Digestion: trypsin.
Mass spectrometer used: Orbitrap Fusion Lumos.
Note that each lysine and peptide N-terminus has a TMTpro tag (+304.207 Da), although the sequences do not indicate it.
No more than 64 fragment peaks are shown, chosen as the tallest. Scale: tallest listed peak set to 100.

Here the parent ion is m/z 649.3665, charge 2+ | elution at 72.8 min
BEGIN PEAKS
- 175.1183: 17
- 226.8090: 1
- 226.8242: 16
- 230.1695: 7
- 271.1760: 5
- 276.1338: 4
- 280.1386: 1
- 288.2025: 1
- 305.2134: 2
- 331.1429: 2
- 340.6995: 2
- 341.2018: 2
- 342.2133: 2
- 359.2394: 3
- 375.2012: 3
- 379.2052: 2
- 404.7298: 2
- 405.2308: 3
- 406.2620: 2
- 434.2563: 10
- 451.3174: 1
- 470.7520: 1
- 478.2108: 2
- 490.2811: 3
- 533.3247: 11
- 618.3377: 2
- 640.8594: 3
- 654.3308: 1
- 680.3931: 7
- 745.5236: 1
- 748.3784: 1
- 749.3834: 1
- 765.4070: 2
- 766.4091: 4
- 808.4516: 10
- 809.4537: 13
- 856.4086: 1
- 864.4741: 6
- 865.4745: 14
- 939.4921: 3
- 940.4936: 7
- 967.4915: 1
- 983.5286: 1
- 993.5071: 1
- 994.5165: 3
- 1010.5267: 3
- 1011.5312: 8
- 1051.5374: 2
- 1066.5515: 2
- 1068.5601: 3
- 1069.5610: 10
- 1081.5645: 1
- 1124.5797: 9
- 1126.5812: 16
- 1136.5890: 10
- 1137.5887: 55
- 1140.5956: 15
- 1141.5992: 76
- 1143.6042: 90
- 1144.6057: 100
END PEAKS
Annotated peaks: 175.1183 (y1); 288.2025 (y2); 359.2394 (y3); 490.2811 (y4); 618.3377 (y5); 765.4070 (y6); 864.4741 (y7); 434.2563 (b1); 533.3247 (b2); 680.3931 (b3); 808.4516 (b4); 939.4921 (b5); 1010.5267 (b6); 271.1760 (y2-NH3); 342.2133 (y3-NH3); 748.3784 (y6-NH3); 993.5071 (b6-NH3); 406.2620 (a1); 305.2134 (intact tag)
Putative peptide: EVFQMALR, probability 99%
Mods: only the fixed ones | Bonds covered: 7 of 7